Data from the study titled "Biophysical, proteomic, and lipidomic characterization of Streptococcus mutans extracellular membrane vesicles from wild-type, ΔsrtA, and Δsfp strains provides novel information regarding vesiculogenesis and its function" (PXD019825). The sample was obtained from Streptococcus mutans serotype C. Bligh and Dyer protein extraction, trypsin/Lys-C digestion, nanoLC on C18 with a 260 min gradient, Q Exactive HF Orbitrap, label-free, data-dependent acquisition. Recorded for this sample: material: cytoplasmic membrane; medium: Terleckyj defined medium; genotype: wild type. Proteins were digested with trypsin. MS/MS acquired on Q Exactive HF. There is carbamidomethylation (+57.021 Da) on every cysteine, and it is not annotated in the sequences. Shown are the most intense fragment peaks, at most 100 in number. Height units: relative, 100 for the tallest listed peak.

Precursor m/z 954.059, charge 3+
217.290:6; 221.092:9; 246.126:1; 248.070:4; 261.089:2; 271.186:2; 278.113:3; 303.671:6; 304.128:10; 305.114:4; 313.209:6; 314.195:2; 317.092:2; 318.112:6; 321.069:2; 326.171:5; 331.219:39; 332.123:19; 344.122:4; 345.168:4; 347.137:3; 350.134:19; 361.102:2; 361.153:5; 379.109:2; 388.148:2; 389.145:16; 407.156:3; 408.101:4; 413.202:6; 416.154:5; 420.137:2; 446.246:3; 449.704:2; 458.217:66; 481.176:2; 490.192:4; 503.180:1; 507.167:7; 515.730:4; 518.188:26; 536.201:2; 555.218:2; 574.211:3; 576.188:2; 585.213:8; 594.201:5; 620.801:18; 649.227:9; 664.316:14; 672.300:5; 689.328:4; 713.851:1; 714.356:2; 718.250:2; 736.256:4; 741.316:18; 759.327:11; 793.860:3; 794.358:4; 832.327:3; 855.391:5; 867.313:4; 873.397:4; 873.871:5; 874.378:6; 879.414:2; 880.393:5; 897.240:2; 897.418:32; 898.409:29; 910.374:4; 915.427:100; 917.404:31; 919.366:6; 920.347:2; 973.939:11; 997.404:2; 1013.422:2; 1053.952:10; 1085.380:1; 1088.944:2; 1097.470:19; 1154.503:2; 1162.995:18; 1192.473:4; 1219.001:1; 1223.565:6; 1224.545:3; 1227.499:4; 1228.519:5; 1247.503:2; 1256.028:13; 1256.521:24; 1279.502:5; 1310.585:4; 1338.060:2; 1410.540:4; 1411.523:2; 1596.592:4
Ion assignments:
y2	331.22
y3	446.25
y5	689.33
y5^2+	345.17
y7	915.43
y7^2+	458.22
y8^2+	515.73
y10^2+	620.80
y11^2+	664.32
y12^2+	713.85
y13^2+	793.86
y14^2+	873.87
y15^2+	917.40
y16^2+	973.94
y17^2+	1053.95
y18^2+	1097.47
y19^2+	1163.00
y20^2+	1227.50
y21^2+	1256.03
b3	350.13
b4	407.16
b5	536.20
y2-H2O	313.21
y2-NH3	314.20
y5-NH3	672.30
y7-H2O	897.42
y7-NH3	898.41
y7-NH3^2+	449.70
y8-NH3	1013.42
y10-NH3	1223.57
y11-NH3	1310.59
y18-NH3^2+	1088.94
y20-NH3^2+	1219.00
y21-NH3^2+	1247.50
b3-H2O	332.12
b4-H2O	389.15
b5-H2O	518.19
b6-H2O	649.23
b7-H2O	736.26
int(GY)	221.09
int(SC)	248.07
int(EM)	261.09
int(GYG)	278.11
int(GEM)	318.11
int(CC)	321.07
int(PLD)	326.17
int(CVS)	347.14
int(MSC-H2O)	361.10
int(SCI)	361.15
int(MSC)	379.11
int(SCC)	408.10
int(SPLD)	413.20
int(CCV)	420.14
int(YGEM)	481.18
int(SCCV)	507.17
int(PENED)	585.21
int(PENEDR)	741.32
y12^2+ M+1	714.36
y13^2+ M+1	794.36
y14^2+ M+1	874.38
y21^2+ M+1	1256.52
Sequences that fit: {"EGYGEMSCISCCVSPLDPENEDRR": "99%"}
PTMs: only the fixed ones
Calculated monoisotopic mass: 2859.1568 Da
Intensity explained: 83%
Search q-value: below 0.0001
From protein: Formate acetyltransferase (pfl, Q59934)
Observed mass: 2859.155 Da
Residues whose order the peaks leave open: E1-Y3, P15-L16, P18-E19, N20-E21